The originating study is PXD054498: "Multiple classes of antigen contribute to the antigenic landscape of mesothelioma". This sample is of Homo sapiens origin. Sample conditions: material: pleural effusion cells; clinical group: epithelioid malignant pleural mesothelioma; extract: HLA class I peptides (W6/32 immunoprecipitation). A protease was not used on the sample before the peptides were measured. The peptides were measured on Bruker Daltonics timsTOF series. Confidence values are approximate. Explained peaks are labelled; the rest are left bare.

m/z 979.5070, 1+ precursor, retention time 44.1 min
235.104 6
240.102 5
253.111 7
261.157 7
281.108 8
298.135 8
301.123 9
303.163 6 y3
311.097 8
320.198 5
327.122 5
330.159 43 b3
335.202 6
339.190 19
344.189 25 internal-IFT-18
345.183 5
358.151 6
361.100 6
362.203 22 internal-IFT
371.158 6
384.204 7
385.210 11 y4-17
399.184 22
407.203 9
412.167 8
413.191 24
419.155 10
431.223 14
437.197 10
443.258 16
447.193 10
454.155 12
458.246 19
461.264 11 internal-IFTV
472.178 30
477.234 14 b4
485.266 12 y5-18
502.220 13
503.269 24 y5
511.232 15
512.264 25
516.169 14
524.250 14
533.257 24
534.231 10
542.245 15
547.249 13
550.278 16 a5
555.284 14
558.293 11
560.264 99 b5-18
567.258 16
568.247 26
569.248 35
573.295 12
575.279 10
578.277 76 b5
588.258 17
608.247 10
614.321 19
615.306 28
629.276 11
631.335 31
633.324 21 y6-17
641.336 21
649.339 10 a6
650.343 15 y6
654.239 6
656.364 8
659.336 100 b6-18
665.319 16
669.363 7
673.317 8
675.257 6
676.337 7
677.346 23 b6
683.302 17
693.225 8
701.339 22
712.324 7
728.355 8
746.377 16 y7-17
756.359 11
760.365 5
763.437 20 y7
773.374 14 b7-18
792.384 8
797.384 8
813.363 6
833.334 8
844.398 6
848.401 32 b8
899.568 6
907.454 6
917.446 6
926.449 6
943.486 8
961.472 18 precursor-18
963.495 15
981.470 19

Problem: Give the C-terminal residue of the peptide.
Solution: L/I, leucine or isoleucine.

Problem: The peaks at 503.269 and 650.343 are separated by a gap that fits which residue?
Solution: The distance between the peaks is 147.074, which fits the residue mass of phenylalanine (F), 147.068.

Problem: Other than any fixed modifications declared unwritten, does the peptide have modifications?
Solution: No reportable modification.

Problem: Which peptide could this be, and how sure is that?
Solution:
1. SEIFTVNGI: confident